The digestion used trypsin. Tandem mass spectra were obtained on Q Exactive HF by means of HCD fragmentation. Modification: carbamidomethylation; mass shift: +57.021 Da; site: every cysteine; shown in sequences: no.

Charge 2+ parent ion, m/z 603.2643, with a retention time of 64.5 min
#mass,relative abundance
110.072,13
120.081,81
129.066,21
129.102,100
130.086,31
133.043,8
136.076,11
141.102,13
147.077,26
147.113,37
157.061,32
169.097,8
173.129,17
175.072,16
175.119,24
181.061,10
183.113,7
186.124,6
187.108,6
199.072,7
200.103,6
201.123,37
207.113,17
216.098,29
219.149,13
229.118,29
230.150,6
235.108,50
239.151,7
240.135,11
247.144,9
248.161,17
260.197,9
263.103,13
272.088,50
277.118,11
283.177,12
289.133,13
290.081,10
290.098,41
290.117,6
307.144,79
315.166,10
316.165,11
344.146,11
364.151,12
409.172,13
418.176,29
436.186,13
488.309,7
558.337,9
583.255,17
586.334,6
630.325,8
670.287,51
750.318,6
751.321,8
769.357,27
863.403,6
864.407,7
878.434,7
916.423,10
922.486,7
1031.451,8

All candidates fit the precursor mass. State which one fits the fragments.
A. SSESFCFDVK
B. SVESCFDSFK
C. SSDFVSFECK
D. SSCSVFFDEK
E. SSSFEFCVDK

It is C, SSDFVSFECK. A count of matched b and y ions gives 3 for A, 2 for B, 10 for C, 3 for D and 4 for E.

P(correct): 0.99
Explained peaks:
129.10,y1-H2O
120.08,immonium F
307.14,y2
670.29,y5
235.11,SF internal
272.09,b3-H2O
290.10,b3
147.11,y1
157.06,b2-H2O
130.09,y1-NH3
418.18,y3-H2O
769.36,y6
147.08,a2
207.11,SF-CO internal
583.26,y4
175.07,b2
436.19,y3
263.10,DF internal
219.15,FV-CO internal
289.13,y2-H2O
364.15,SFE internal
277.12,FE internal
916.42,y7
290.08,EC internal
247.14,FV internal
133.04,immonium C(cam)
1031.45,y8
169.10,VS-H2O internal
187.11,VS internal
290.12,y2-NH3